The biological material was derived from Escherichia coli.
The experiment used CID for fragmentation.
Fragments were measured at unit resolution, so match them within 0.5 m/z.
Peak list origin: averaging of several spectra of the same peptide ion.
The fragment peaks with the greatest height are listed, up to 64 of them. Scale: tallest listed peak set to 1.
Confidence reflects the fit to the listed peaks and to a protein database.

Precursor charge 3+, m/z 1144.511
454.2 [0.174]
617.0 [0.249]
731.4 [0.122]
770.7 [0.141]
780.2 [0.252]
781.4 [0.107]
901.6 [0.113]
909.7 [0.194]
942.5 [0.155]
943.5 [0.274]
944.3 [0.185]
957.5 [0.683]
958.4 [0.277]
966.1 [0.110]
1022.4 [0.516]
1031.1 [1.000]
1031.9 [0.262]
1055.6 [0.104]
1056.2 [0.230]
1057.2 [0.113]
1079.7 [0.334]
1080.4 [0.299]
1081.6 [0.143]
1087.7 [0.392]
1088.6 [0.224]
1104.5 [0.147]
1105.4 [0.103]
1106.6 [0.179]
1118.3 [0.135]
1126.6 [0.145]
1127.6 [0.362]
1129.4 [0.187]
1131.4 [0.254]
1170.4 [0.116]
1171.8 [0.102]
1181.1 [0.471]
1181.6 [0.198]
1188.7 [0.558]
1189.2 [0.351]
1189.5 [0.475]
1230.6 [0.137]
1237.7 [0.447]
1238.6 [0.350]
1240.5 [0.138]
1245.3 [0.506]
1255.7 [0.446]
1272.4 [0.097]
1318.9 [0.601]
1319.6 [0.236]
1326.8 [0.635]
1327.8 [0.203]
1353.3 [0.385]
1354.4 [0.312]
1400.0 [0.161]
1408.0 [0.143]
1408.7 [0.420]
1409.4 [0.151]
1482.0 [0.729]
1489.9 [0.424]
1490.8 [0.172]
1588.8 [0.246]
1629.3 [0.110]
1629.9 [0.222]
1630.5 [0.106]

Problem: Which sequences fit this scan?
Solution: Q(pyro)ENVYYYITTLNENYHMPAM(ox)PEGAEEGIR
Posterior probability: 0.85
Next best: Q(pyro)ENVYYYITTLNENYHM(ox)PAMPEGAEEGIR (confidence 0.15)

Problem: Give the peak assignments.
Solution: b4 = 454.2; y7 = 731.4; y14^2+ = 770.7; b6 = 780.2; y16^2+ = 909.7; b7 = 943.5; y9 = 957.5; y9 iso1 = 958.4; y18^2+ = 1031.1; b17^2+ = 1080.4; y19^2+ = 1087.7; y10 = 1104.5; y10 iso1 = 1105.4; y21^2+ = 1188.7; a10 = 1230.6; b10-18 = 1240.5; y22^2+ = 1245.3; y12 = 1272.4; y23^2+ = 1326.8; y24^2+ = 1408.0; y25^2+ = 1489.9; b28^2+ = 1629.3

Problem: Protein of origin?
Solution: Pyruvate dehydrogenase E1 component (aceE, P0AFG8), residues 683 to 711.

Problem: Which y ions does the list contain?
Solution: y7, y9, y10, y12, y14, y16, y18, y19, y21, y22, y23, y24 and y25.